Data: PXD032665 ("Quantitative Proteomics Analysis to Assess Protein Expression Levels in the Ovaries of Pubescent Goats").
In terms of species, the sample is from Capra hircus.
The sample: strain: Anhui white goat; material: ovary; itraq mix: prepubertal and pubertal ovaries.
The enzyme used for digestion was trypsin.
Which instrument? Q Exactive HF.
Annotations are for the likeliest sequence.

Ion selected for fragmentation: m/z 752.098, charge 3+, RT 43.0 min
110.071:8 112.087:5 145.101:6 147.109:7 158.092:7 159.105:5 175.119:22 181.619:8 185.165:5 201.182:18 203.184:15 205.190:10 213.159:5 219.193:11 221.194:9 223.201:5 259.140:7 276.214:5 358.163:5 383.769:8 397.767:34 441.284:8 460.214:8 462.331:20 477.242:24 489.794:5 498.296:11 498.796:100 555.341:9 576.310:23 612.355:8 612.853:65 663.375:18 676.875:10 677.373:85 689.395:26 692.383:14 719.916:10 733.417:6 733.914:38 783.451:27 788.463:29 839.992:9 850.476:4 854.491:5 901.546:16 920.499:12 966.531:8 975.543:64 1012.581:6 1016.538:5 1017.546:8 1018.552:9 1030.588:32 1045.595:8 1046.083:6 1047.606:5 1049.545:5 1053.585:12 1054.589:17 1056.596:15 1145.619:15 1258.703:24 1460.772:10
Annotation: y1 +R (175.119); y5 (477.242); y6 +V (576.310); y7 +L (689.395); y8 +V (788.463); y9 +I (901.546); y10 +E (1030.588); y11 +D (1145.619); y12 +I (1258.703); b3++ +(itraq8)-K(itraq8)SD(cam) (498.796); b4++ +I (555.341); b5++ +D (612.853); b6++ +E (677.373); b7++ +I (733.914); b8++ +V (783.451); b9++ +L (839.992); y1-NH3 (158.092); y2-NH3 (259.140); y5-NH3 (460.214); y10-H2O (1012.581); b3-H2O++ (489.794); internal-IV-CO (185.165); internal-IV (213.159); internal-IDE (358.163); immonium R-NH3 (112.087)
Candidates:
#1 (itraq8)-K(itraq8)SD(cam)IDEIVLVGGSTR	0.65